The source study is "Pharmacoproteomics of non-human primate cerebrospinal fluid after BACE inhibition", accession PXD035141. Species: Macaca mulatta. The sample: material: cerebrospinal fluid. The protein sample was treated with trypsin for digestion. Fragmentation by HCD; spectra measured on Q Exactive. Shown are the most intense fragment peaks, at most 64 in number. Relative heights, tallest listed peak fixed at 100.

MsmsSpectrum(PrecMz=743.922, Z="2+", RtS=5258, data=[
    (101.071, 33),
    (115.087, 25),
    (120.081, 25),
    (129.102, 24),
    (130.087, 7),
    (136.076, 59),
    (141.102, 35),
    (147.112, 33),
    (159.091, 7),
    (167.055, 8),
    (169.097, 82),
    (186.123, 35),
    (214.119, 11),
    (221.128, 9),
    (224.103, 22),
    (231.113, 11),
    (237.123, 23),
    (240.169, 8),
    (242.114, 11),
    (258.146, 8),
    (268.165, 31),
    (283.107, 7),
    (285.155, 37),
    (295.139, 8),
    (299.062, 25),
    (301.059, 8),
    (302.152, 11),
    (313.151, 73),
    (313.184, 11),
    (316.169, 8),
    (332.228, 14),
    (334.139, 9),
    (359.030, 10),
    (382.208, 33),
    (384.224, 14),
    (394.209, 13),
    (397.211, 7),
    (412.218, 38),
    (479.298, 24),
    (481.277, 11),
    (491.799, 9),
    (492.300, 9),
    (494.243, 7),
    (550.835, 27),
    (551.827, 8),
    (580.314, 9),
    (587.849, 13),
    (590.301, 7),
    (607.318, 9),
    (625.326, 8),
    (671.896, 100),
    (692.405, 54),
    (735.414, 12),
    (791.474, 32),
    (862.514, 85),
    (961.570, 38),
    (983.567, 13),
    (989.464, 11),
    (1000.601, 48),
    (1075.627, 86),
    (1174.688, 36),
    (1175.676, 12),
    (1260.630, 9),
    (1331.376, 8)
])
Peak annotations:
  120.081 F immonium
  129.102 y1-H2O
  130.087 y1-NH3
  141.102 PA-CO internal
  147.112 y1
  169.097 PA internal
  214.119 a3
  224.103 b3-H2O
  242.114 b3
  268.165 PAV internal
  285.155 a4
  295.139 b4-H2O
  313.151 b4
  313.184 VNV internal
  332.228 y2
  382.208 PAVN internal
  384.224 a5
  394.209 b5-H2O
  412.218 b5
  479.298 y3
  481.277 PAVNV internal
  587.849 y10++
  607.318 b7-H2O
  625.326 b7
  671.896 y12++
  692.405 y5
  735.414 precursor-NH3++
  791.474 y6
  862.514 y7
  961.570 y8
  1075.627 y9
  1174.688 y10
Call: GSPAVNVAVNVFK[Carbamidomethyl]K - probable, 90%
Mods: carbamidomethylation on K13; Matched intensity: 68%; Observed mass: 1485.829 Da